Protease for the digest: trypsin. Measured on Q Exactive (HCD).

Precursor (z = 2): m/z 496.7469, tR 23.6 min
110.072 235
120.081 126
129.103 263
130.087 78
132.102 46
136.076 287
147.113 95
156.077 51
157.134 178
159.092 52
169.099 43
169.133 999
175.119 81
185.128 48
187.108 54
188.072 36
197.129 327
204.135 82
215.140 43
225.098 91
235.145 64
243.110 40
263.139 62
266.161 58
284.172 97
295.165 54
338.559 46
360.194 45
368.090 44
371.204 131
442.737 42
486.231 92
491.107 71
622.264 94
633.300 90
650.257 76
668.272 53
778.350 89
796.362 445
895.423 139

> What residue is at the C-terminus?
The residue is lysine (K).

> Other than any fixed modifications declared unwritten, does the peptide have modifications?
No, nothing to report.

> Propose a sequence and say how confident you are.
PVYFDSHK
Estimated confidence: 0.99
Other contenders: none close

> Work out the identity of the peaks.
H immonium: 110.072
F immonium: 120.081
y1-H2O: 129.103
y1-NH3: 130.087
Y immonium: 136.076
y1: 147.113
a2: 169.133
b2: 197.129
int. SH: 225.098
int. VY-CO: 235.145
int. VY: 263.139
y2-H2O: 266.161
y2: 284.172
b3: 360.194
y3: 371.204
y4: 486.231
y5: 633.300
y6-H2O: 778.350
y6: 796.362
y7: 895.423